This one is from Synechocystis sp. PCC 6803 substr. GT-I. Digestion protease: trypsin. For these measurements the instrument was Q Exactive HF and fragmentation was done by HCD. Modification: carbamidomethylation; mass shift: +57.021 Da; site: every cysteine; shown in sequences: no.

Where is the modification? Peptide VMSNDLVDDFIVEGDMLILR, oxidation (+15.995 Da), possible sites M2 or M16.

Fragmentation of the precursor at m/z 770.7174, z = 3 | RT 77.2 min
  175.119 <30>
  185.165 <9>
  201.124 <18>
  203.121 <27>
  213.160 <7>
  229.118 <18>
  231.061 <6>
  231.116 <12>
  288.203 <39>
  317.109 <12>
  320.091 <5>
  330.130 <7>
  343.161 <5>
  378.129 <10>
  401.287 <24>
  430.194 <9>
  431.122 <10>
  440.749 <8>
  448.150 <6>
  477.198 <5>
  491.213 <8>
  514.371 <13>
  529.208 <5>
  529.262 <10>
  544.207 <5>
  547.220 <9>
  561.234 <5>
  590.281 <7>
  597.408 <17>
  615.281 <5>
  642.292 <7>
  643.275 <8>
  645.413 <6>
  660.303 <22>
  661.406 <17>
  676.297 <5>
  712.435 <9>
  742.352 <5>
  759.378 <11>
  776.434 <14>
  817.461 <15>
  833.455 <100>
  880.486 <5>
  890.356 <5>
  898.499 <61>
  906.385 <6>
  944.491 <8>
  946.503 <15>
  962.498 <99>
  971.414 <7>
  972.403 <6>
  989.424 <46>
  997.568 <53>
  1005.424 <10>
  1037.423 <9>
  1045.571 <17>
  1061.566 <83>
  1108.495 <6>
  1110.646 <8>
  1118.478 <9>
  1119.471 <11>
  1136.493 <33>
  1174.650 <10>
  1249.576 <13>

M16 carries the modification: VMSNDLVDDFIVEGDM[Oxidation]LILR. y7 at 833.455, y8 at 962.498 and y9 at 1061.566: consistent with M16, not with M2.

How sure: 99%
Fragment annotation: y1 = 175.119 | y2 = 288.203 | y3 = 401.287 | y4 = 514.371 | y5 = 661.406 | y6 = 776.434 | y7 = 833.455 | y8 = 962.498 | y9 = 1061.566 | y10 = 1174.650 | b2 = 231.116 | b5 = 547.220 | b6 = 660.303 | b9 = 989.424 | b10 = 1136.493 | b11 = 1249.576 | y5-CH4SO = 597.408 | y6-CH4SO = 712.435 | y8-CH4SO = 898.499 | y8-H2O = 944.491 | y9-CH4SO = 997.568 | y10-CH4SO = 1110.646 | b5-H2O = 529.208 | b6-H2O = 642.292 | b6-NH3 = 643.275 | b9-H2O = 971.414 | b9-NH3 = 972.403 | b10-H2O = 1118.478 | b10-NH3 = 1119.471 | a2 = 203.121 | a10 = 1108.495 | int. LV-CO = 185.165 | int. DL-CO = 201.124 | int. LV = 213.160 | int. DL = 229.118 | int. DD = 231.061 | int. SND = 317.109 | int. GDM[Oxidation] = 320.091 | int. VDD = 330.130 | int. NDL = 343.161 | int. DDF = 378.129 | int. SNDL = 430.194 | int. MSND = 448.150 | int. VDDF = 477.198 | int. DDFI = 491.213